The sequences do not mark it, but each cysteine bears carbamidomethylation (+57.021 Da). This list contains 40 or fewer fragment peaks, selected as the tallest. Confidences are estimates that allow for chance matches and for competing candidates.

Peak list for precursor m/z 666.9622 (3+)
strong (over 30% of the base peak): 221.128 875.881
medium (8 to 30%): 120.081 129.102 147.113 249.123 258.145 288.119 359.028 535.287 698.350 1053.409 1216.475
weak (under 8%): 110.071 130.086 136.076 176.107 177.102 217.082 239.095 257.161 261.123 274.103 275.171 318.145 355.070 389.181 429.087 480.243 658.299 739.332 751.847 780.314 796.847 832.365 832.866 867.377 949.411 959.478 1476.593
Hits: {"TFSADYSEREDYPYQK": "almost certain, 99%"}
Calculated monoisotopic mass: 1997.8643 Da
Explained intensity: 72%
Cleavages seen: 9 of 15
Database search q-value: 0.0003
Protein: Prolactin regulatory element-binding protein/Protein transport protein SEC12p (A0A0F7SY24)
Protein positions: 120-135
Precursor neutral mass: 1997.865 Da
Marked peaks: 120.081 F immonium, 129.102 y1-H2O, 130.086 y1-NH3, 136.076 Y immonium, 147.113 y1, 217.082 internal-SE, 221.128 a2, 249.123 b2, 257.161 y2-H2O, 258.145 y2-NH3, 261.123 internal-YP, 274.103 internal-SAD, 275.171 y2, 318.145 b3-H2O, 389.181 b4-H2O, 535.287 y4, 698.350 y5, 739.332 y11++, 796.847 y12++, 832.365 y13++, 832.866 y13++ M+1, 875.881 y14++, 949.411 y15++

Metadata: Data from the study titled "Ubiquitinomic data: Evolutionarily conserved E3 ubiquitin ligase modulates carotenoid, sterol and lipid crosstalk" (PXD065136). Source species: Phaffia rhodozyma. The sample: strain: CBS 6938; genotype: wild type; material: cells; time: 12 h culture; extract: K-ε-GG ubiquitin remnant peptide enrichment. enzyme=trypsin. Fragmentation: HCD; instrument: Q Exactive HF-X.